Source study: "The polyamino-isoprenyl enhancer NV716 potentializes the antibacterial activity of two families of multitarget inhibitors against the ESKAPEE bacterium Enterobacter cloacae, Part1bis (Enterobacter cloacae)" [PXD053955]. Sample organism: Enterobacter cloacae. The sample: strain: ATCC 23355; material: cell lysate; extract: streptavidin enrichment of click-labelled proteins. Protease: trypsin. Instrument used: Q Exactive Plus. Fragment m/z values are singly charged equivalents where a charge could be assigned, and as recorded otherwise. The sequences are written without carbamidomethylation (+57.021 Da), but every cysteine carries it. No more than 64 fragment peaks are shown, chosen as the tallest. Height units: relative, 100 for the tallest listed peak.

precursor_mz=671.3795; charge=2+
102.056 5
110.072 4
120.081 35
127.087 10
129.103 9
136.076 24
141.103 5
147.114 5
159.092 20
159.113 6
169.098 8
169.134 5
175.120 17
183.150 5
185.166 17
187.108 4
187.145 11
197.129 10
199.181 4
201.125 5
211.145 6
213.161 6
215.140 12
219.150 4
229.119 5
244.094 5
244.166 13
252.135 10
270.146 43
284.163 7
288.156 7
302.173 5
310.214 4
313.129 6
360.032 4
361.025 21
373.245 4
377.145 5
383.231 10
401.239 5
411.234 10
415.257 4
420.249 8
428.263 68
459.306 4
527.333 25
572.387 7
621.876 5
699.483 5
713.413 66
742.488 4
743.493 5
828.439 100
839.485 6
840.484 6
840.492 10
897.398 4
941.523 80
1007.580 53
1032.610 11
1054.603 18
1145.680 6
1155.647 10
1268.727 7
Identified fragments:
y(1): 175.120
y(4): 428.263
y(5): 527.333
y(6): 713.413
y(7): 828.439
y(8): 941.523
y(9): 1054.603
y(10): 1155.647
b(2): 187.108
b(3): 288.156
b(4): 401.239
y(4)-NH3: 411.234
b(2)-H2O: 169.098
b(3)-H2O: 270.146
b(4)-H2O: 383.231
a(2): 159.113
a(4): 373.245
VP-CO internal: 169.134
TL-CO internal: 187.145
VP internal: 197.129
LD-CO internal: 201.125
TL internal: 215.140
LD internal: 229.119
STL-H2O internal: 284.163
STL internal: 302.173
STLL internal: 415.257
W immonium: 159.092
Leading candidate: VSTLLDWVPGVR
Confidence in the match: high, 99%
Elemental formula: C62H100N16O17
Calculated monoisotopic mass: 1340.7452 Da
Bond coverage: 8 of 11
Order not fixed by the main ion series: V1-S2, P9-V11